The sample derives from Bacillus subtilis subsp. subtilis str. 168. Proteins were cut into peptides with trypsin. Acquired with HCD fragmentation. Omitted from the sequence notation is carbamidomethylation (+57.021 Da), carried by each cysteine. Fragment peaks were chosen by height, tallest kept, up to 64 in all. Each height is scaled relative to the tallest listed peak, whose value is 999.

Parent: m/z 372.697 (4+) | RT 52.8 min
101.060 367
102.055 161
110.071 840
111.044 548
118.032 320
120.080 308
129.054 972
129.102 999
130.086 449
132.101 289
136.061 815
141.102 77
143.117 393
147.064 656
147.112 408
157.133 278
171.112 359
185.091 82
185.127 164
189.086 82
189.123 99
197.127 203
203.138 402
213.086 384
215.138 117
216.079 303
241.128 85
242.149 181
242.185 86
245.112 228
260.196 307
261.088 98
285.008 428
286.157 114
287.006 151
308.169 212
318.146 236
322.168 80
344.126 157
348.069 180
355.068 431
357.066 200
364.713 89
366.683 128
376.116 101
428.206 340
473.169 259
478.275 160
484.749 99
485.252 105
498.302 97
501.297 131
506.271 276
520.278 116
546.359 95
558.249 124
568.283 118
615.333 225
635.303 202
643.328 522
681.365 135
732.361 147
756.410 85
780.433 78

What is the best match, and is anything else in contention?
1. LTRTFHPDMEIK (prob. 99%)

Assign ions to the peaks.
immonium E at 102.055; immonium H at 110.071; immonium F at 120.080; y1-H2O at 129.102; y1-NH3 at 130.086; y1 at 147.112; b2-H2O at 197.127; b2 at 215.138; y2-H2O at 242.185; y2 at 260.196; int. PDM at 344.126; y6²⁺ at 366.683; int. DME at 376.116; int. PDME at 473.169; b8²⁺ at 484.749; b8²⁺ iso1 at 485.252; int. TRTF at 506.271; y4 at 520.278; y5 at 635.303; y6 at 732.361; b6 at 756.410

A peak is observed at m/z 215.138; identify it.
At m/z 215.138 the ion is b2, which denotes the first 2 residues (LT), charge 1+.